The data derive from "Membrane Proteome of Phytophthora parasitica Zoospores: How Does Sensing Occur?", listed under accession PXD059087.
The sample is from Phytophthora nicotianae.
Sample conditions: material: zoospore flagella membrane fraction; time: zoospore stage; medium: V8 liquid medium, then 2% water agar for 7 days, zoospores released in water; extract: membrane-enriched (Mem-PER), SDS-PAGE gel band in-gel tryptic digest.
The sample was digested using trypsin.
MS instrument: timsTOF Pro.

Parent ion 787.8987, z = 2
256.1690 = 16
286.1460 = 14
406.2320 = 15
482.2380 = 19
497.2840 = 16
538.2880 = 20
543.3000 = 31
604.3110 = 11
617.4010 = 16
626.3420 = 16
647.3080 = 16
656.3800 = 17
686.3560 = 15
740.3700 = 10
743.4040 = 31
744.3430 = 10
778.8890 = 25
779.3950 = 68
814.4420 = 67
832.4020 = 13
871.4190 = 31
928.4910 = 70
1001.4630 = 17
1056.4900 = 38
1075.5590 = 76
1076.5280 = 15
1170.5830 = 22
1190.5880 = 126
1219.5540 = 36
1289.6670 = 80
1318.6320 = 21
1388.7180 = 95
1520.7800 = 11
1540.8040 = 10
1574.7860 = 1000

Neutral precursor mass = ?
Multiplying (m/z − 1.00728) by 2 gives a neutral mass of 1573.783 Da.

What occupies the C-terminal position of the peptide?
Lysine (K)

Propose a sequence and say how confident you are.
GEVVDFNASIHTSAK (near certain)

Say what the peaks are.
406.2320: y4, 543.3000: y5, 656.3800: y6, 743.4040: y7, 814.4420: y8, 928.4910: y9, 1075.5590: y10, 538.2880: y10(2+), 1190.5880: y11, 1289.6670: y12, 1388.7180: y13, 286.1460: b3, 647.3080: b6, 832.4020: b8, 686.3560: y13-NH3(2+), 778.8890: prec-H2O(2+), 779.3950: prec-NH3(2+), 1574.7860: prec
Another precursor seems to contribute: AALVYGQMNEPPGAR (2+), giving 256.1690: b3, 497.2840: y5, 740.3700: y7, 871.4190: y8, 1056.4900: y10, 1219.5540: y11, 1318.6320: y12